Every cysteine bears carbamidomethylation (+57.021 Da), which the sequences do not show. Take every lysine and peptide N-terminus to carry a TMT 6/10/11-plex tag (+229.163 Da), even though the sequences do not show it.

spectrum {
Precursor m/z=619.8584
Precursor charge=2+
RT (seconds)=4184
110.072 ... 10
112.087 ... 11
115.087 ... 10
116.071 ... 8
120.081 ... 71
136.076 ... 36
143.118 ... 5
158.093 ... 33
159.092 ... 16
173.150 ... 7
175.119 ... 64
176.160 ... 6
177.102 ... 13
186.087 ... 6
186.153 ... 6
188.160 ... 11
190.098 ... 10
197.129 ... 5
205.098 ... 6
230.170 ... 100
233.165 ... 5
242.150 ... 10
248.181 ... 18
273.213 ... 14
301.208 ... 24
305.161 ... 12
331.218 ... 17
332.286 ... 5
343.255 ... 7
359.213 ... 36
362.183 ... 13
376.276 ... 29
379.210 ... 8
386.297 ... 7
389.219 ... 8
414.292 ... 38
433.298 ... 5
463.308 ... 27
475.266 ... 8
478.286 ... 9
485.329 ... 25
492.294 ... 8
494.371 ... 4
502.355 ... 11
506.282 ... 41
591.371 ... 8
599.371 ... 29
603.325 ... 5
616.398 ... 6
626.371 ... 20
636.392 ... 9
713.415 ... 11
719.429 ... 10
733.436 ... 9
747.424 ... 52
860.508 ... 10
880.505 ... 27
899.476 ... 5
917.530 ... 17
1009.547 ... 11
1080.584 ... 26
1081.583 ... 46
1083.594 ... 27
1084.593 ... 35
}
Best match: EFLQLGFR
Probability: 0.99
Modifications: only the fixed ones
Chemical formula: C56[13C]4H92N13[15N]O14
Calculated monoisotopic mass: 1237.7022 Da
Intensity explained: 49%
Protein's organism: Synechococcus elongatus
Observed mass: 1237.702 Da
Order not shown by the fragments: L3-Q4
Peak labels:
112.09 → imm R-NH3
120.08 → imm F
158.09 → y1-NH3+
175.12 → y1+
230.17 → intact tag
305.16 → y2-NH3+
331.22 → a1+
359.21 → b1+
362.18 → y3-NH3+
379.21 → y3+
389.22 → internal FLQ
475.27 → y4-NH3+
478.29 → a2+
492.29 → y4+
506.28 → b2+
591.37 → a3+
603.33 → y5-NH3+
719.43 → a4+
733.44 → y6+
747.42 → b4+
860.51 → b5+
880.51 → y7+
917.53 → b6+

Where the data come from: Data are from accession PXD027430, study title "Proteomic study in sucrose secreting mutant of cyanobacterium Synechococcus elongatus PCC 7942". Source species: Synechococcus elongatus PCC 7942 = FACHB-805. Conditions of this sample: strain: PCC 7942. Digestion protease: trypsin. MS instrument: Q Exactive HF.